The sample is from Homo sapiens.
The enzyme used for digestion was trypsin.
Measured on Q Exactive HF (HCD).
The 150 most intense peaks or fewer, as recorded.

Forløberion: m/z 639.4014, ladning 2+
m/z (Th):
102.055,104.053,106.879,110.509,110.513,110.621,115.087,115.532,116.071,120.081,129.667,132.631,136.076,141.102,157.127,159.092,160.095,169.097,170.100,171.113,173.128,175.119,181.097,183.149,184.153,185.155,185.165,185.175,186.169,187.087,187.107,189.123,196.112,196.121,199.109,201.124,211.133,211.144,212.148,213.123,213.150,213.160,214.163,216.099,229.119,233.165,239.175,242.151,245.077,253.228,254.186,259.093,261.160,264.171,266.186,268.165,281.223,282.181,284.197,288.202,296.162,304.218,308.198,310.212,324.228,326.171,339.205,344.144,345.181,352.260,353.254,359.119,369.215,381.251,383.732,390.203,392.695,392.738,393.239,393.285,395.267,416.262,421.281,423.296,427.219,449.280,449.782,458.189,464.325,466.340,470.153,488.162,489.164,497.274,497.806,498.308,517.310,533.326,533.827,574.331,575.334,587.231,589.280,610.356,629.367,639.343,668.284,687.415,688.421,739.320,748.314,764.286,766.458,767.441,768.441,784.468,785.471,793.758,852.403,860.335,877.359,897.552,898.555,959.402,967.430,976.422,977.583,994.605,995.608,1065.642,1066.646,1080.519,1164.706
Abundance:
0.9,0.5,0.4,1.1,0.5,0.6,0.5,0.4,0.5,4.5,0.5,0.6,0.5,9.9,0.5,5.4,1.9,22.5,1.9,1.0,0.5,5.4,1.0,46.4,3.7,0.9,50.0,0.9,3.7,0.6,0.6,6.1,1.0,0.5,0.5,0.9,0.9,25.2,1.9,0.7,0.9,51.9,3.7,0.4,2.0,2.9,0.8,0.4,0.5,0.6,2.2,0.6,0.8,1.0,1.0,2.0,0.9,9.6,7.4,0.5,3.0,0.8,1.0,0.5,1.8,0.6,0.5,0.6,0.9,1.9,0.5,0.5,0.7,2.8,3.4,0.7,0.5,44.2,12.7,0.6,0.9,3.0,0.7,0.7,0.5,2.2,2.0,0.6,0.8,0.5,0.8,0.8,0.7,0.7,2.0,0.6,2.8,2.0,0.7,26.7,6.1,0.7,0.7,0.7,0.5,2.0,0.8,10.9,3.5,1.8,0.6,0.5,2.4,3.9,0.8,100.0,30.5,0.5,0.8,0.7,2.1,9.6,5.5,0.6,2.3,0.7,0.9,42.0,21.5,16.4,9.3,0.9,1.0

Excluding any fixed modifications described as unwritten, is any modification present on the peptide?
No, there is none to report.

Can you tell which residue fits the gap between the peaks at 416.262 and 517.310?
The step is 101.048; threonine (T) has residue mass 101.048 and matches it.

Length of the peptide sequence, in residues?
A total of 13 residues.

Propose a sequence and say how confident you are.
LVAPLPLGTGALR
Confidence: 99%
Could also be: none found

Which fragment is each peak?
784.468 y8 | 213.160 b2 | 185.165 a2 | 183.149 internal-PL-CO | 392.738 y8++ | 994.605 y10 | 785.471 y8 isotope | 574.331 y6 | 211.144 internal-PL | 169.097 internal-AP | 995.608 y10 isotope | 1065.642 y11 | 393.239 y8++ isotope | 687.415 y7 | 141.102 internal-AP-CO | 897.552 y9 | 282.181 internal-APL | 1066.646 y11 isotope | 284.197 b3 | 575.334 y6 isotope | 898.555 y9 isotope | 175.119 y1 | 767.441 y8-NH3 | 186.169 a2 isotope | 214.163 b2 isotope | 184.153 internal-PL-CO isotope | 688.421 y7 isotope | 383.732 y8-H2O++ | 416.262 y4 | 381.251 b4 | 517.310 y5 | 766.458 y8-H2O | 449.280 y9++ | 533.326 y11++ | 449.782 y9++ isotope | 497.806 y10++ | 268.165 internal-VAP | 212.148 internal-PL isotope | 170.100 internal-AP isotope | 324.228 internal-LPL | 308.198 internal-PLP | 266.186 b3-H2O | 1164.706 y12 | 171.113 internal-VA | 185.155 internal-PL-CO 2nd isotope | 977.583 y10-NH3 | 768.441 y8-NH3 isotope | 533.827 y11++ isotope | 497.274 internal-PLGTGA | 369.215 internal-PLGT | 421.281 internal-PLPL | 498.308 y10++ isotope | 353.254 a4 | 288.202 y2 | 216.099 internal-GTG | 242.151 internal-GAL

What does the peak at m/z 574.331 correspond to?
At m/z 574.331 the ion is y6, which denotes the last 6 residues (GTGALR), charge 1+.